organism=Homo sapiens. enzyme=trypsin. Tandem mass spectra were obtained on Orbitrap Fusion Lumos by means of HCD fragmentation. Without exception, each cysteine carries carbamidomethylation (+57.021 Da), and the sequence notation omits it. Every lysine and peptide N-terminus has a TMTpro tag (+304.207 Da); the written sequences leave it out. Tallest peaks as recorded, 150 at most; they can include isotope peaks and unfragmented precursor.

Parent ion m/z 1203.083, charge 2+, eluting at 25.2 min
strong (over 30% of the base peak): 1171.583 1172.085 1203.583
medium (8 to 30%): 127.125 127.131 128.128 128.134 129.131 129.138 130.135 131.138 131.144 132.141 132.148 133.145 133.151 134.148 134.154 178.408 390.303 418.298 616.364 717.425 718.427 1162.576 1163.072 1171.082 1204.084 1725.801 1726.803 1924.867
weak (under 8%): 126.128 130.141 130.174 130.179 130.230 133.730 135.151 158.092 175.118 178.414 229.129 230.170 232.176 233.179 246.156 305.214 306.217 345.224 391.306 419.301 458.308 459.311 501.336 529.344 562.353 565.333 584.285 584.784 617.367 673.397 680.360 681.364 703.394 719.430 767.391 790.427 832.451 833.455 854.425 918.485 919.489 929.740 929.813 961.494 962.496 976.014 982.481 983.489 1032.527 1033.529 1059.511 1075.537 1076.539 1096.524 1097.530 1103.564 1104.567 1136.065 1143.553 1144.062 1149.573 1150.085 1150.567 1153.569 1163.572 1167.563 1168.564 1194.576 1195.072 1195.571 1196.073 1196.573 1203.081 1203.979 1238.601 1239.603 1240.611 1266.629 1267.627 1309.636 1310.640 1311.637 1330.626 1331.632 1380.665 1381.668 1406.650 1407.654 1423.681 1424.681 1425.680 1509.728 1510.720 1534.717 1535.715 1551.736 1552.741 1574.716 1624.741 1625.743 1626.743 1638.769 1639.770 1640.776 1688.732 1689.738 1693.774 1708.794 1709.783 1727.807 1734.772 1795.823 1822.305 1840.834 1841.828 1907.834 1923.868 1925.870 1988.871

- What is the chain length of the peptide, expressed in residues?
  19 residues in total.

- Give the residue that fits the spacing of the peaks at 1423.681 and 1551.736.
  It works out to 128.055, which fits glutamine (Q) (residue mass 128.059).

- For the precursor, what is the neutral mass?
  Computed: 2404.151 Da. Method: (m/z − 1.00728) × 2.

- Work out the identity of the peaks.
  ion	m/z
y1	175.118
y2	246.156
y3	345.224
y4	458.308
y5	529.344
y7	717.425
y8	832.451
y9	961.494
y10	1075.537
y11	1238.601
y12	1309.636
y13	1423.681
y14	1551.736
y15	1638.769
y16	1725.801
y17	1840.834
b1	418.298
b2	565.333
b3	680.360
b4	767.391
b5	854.425
b6	982.481
b7	1096.524
b8	1167.563
b9	1330.626
b12	1688.732
y1-NH3	158.092
y2-NH3	229.129
y13-NH3	1406.650
y14-NH3	1534.717
y18-CH4SO	1923.868
b2-CH4SO	501.336
b3-CH4SO	616.364
b4-CH4SO	703.394
b5-CH4SO	790.427
b6-CH4SO	918.485
b7-CH4SO	1032.527
b8-CH4SO	1103.564
b9-CH4SO	1266.629
b10-CH4SO	1380.665
b12-CH4SO	1624.741
a1	390.303
precursor-CH4SO++	1171.082
precursor-NH3++	1194.576
precursor++	1203.081
intact tag	305.214
reporter	126.128
reporter	127.125
reporter	127.131
reporter	128.128
reporter	128.134
reporter	129.131
reporter	129.138
reporter	130.135
reporter	130.141
reporter	131.138
reporter	131.144
reporter	132.141
reporter	132.148
reporter	133.145
reporter	133.151
reporter	134.148
reporter	134.154
reporter	135.151
intact tag isotope	306.217
a1 isotope	391.306
b1 isotope	419.301
y4 isotope	459.311
b3-CH4SO isotope	617.367
b3 isotope	681.364
y7 isotope	718.427
y7 2nd isotope	719.430
y8 isotope	833.455
b6-CH4SO isotope	919.489
y9 isotope	962.496
b6 isotope	983.489
b7-CH4SO isotope	1033.529
y10 isotope	1076.539
b7 isotope	1097.530
b8-CH4SO isotope	1104.567
b8 isotope	1168.564
precursor-NH3++ isotope	1195.072
precursor-NH3++ 2nd isotope	1195.571
precursor-NH3++ 3rd isotope	1196.073
y11 isotope	1239.603
y11 2nd isotope	1240.611
b9-CH4SO isotope	1267.627
y12 isotope	1310.640
y12 2nd isotope	1311.637
b9 isotope	1331.632
b10-CH4SO isotope	1381.668
y13 isotope	1424.681
y13 2nd isotope	1425.680
y14-NH3 isotope	1535.715
b12-CH4SO isotope	1625.743
b12-CH4SO 2nd isotope	1626.743
y15 isotope	1639.770
y15 2nd isotope	1640.776
b12 isotope	1689.738
y16 isotope	1726.803
y16 2nd isotope	1727.807
y18-CH4SO isotope	1924.867
y18-CH4SO 2nd isotope	1925.870

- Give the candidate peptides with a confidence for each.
  IM(+15.99)DSSQNAYNEDTSALVAR
Certainty: 0.99

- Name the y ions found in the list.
  y1, y2, y3, y4, y5, y7, y8, y9, y10, y11, y12, y13, y14, y15, y16 and y17.

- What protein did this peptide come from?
  DNA replication complex GINS protein PSF3 (GINS3, Q9BRX5), residues 149 to 167.

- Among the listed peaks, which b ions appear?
  b1, b2, b3, b4, b5, b6, b7, b8, b9 and b12.